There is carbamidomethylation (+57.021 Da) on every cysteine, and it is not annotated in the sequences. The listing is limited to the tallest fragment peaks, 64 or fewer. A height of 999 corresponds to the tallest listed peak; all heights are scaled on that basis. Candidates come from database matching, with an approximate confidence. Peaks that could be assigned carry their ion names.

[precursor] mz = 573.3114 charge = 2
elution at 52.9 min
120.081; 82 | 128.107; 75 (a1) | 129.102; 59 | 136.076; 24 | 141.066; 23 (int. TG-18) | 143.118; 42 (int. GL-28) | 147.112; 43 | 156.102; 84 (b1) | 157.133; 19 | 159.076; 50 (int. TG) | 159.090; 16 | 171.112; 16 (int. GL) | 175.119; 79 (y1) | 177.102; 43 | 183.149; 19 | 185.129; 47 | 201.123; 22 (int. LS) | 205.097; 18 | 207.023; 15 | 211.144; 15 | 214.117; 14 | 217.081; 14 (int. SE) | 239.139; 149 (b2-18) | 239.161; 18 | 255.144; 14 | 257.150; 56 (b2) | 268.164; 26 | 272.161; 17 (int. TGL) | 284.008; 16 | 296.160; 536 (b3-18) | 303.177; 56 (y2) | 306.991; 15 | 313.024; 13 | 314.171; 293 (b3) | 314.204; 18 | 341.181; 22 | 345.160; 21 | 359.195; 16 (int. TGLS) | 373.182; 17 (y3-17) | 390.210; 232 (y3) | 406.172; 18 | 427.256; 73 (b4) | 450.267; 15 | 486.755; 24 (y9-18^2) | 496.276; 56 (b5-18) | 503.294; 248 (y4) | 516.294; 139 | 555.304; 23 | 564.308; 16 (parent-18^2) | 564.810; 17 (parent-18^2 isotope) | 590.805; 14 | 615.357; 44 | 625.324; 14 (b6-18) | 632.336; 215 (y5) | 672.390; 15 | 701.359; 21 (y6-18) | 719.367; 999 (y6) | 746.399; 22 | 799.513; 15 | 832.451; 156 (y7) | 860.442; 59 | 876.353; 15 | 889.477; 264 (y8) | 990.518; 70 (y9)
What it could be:
1) [+42.0106]-LTGLSEISQR (99%)
PTMs: acetylation on the N-terminus | Chemical formula: C48H84N14O18 | Calculated mass: 1144.6088 Da | Protein match: Dedicator of cytokinesis protein 10 (DOCK10, Q96BY6) | Precursor neutral mass: 1144.608 Da | Order taken from the database: none

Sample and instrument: In terms of species, the sample is from Homo sapiens. Proteins were proteolysed with trypsin. MS/MS fragmentation: HCD.